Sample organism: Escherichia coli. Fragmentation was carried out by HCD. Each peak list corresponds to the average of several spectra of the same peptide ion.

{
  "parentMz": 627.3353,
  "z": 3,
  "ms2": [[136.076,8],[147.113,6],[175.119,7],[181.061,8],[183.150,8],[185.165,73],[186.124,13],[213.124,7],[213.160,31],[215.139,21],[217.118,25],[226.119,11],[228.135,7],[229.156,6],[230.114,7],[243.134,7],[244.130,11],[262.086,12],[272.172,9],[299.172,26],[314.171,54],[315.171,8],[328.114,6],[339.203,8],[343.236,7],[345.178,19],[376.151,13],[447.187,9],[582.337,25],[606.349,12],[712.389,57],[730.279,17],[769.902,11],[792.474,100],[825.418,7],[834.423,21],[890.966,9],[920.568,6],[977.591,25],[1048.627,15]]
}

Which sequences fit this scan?
VLEDPDYAGKPLPNVPR (very high)

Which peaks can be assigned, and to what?
ion	m/z
imm(Y)	136.076
y1	175.119
a2	185.165
y3²⁺	186.124
b2	213.160
internal-LE-CO	215.139
internal-LE	243.134
y2	272.172
internal-DPD	328.114
internal-PDY	376.151
internal-PDYA	447.187
y5	582.337
y11²⁺	606.349
y13²⁺	712.389
y14²⁺	769.902
y7	792.474
y15-H2O²⁺	825.418
y15²⁺	834.423
y16²⁺	890.966
y8	920.568
y9	977.591
y10	1048.627

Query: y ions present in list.
y1, y2, y3, y5, y7, y8, y9, y10, y11, y13, y14, y15 and y16.

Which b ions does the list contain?
b2.